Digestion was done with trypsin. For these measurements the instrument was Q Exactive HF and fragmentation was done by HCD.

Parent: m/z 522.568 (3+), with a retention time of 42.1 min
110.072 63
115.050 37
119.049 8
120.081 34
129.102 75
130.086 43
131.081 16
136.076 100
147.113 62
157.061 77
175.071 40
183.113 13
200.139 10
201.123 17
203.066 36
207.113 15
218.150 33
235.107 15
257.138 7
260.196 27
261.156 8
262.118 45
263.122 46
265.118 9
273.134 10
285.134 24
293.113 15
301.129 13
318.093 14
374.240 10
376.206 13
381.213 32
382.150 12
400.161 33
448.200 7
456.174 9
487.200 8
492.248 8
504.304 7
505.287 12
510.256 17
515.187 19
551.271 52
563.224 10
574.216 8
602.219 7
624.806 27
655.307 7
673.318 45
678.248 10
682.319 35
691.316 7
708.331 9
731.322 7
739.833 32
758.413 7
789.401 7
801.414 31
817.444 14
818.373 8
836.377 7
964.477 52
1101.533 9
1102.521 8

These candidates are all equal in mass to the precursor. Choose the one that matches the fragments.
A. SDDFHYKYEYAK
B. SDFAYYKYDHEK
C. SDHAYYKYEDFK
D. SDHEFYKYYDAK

Option A. The counts of b and y ions that match are 15 for A, 6 for B, 5 for C and 5 for D.

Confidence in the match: 99%
Labelled peaks: 147.11 y1 +K; 218.15 y2 +A; 381.21 y3 +Y; 510.26 y4 +E; 673.32 y5 +Y; 801.41 y6 +K; 964.48 y7 +Y; 1101.53 y8 +H; 551.27 y8^2+; 624.81 y9^2+ +F; 682.32 y10^2+ +D; 739.83 y11^2+ +D; 203.07 b2 +SD; 318.09 b3 +D; 602.22 b5 +FH; 129.10 y1-H2O; 130.09 y1-NH3; 200.14 y2-H2O; 201.12 y2-NH3; 492.25 y4-H2O; 655.31 y5-H2O; 731.32 y11-NH3^2+; 175.07 a2; 207.11 YA-CO internal; 235.11 YA internal; 257.14 FH-CO internal; 265.12 YE-CO internal; 273.13 HY-CO internal; 285.13 FH internal; 293.11 YE internal; 301.13 HY internal; 400.16 DFH internal; 448.20 FHY internal; 456.17 YEY internal; 515.19 DDFH internal; 563.22 DFHY internal; 110.07 imm(H); 120.08 imm(F); 136.08 imm(Y)